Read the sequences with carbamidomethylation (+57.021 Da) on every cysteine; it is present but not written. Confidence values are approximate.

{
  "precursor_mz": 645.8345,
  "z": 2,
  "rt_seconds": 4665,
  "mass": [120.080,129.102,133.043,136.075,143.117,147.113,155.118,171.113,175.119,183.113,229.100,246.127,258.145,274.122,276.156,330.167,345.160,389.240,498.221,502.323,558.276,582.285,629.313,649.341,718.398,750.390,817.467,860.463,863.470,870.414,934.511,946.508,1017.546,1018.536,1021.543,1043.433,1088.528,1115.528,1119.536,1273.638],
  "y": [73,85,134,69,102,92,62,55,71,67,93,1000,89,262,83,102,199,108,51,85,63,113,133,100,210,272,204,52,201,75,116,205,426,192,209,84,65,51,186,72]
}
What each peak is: 147.113 [y1 +K] | 276.156 [y2 +E] | 389.240 [y3 +I] | 502.323 [y4 +L] | 718.398 [y6 +SE] | 817.467 [y7 +V] | 946.508 [y8 +E] | 1017.546 [y9 +A] | 274.122 [b2 +CL] | 345.160 [b3 +A] | 129.102 [y1-H2O] | 258.145 [y2-H2O] | 133.043 [a1] | 246.127 [a2] | 330.167 [int SEL]
Sequence: CLAEVSELIEK
ID confidence: high, 99%
PTMs: only the fixed ones; Monoisotopic mass: 1289.6537 Da; Mass error: +0.6 ppm; Share of listed intensity explained: 56%; Bond coverage: 8 of 10; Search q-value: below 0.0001; Measured neutral mass: 1289.654 Da

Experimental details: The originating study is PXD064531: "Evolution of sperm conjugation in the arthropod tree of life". Conditions of this sample: organism: Cuerna striata; material: spermatostyles (pooled from several males); extract: SDS-PAGE gel slice, in-gel tryptic digest; fraction: gel slice 3. Digestion was done with trypsin. Run on Orbitrap Fusion Lumos.